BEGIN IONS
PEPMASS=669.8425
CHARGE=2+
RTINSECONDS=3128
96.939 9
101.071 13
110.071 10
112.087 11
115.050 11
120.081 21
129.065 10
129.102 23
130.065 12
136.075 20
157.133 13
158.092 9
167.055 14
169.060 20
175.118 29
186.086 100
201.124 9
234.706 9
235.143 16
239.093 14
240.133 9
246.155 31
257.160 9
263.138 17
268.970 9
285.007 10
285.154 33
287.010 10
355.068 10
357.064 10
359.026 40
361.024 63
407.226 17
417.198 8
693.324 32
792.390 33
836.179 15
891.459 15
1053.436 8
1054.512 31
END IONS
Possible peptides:
- GQVYVVGQFDAR (0.99)
Monoisotopic mass: 1337.6728 Da | Share of listed intensity explained: 56% | Bonds covered: 7 of 11 | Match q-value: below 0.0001 | Protein: Lipoprotein (NITMOv2_0999, A0A0K2G8Z2) | Residues: 89-100 | Species: Nitrospira moscoviensis | Measured neutral mass: 1337.670 Da | Residues the ladder does not order: G1-Q2, G7-D10
Identified fragments: 175.118 [y1 +R] | 246.155 [y2 +A] | 693.324 [y6] | 792.390 [y7 +V] | 891.459 [y8 +V] | 1054.512 [y9 +Y] | 186.086 [b2 +GQ] | 285.154 [b3 +V] | 169.060 [b2-17] | 158.092 [a2] | 257.160 [a3] | 235.143 [int. VY-28] | 263.138 [int. VY] | 101.071 [imm(Q)] | 112.087 [imm(R-17)] | 120.081 [imm(F)] | 136.075 [imm(Y)]

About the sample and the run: Species: Nitrospira moscoviensis. Recorded for this sample: run type: fraction series; strain: M-1; genome: NZ_CP011801.1; material: cells; medium: NOB mineral salts medium with nitrite; setting: membrane bioreactor, steady state; extract: soluble protein fraction, high pH reversed-phase fractionated; fraction: high pH fraction 8. Digested with trypsin. Acquisition was done on Q Exactive.